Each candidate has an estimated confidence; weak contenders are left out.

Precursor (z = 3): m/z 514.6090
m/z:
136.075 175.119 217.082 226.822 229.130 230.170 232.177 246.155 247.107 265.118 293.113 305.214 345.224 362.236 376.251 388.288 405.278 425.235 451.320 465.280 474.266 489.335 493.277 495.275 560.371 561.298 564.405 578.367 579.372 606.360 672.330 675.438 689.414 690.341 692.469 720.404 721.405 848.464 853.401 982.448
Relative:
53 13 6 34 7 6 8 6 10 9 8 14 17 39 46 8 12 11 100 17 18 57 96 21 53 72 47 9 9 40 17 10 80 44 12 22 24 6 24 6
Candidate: [TMTpro]-AIAEYESEVAR (confidence 99%)
PTMs: a TMTpro tag on the N-terminus; Calculated monoisotopic mass: 1540.8058 Da; Precursor error: -0.4 ppm; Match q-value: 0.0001; Protein: Uncharacterized protein (Bd2697, Q6MJS2); Position in protein: 326-336; Stretches of unproven order: none
Peaks accounted for: imm. Y 136.075, y1+ 175.119, ES internal 217.082, y2-NH3+ 229.130, y2+ 246.155, EY-CO internal 265.118, EY internal 293.113, intact tag 305.214, y3+ 345.224, b1+ 376.251, y4+ 474.266, b2+ 489.335, b3+ 560.371, y5+ 561.298, y6-H2O+ 672.330, b4+ 689.414, y6+ 690.341, y7+ 853.401, y8+ 982.448

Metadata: Sampled organism(s): Bdellovibrio bacteriovorus HD100. The sample: strain: HD100 and K-12 MG1655; material: cell pellet; genotype: wild type; medium: Ca/HEPES buffer. Digestion: trypsin. Acquisition instrument: Orbitrap Fusion Lumos.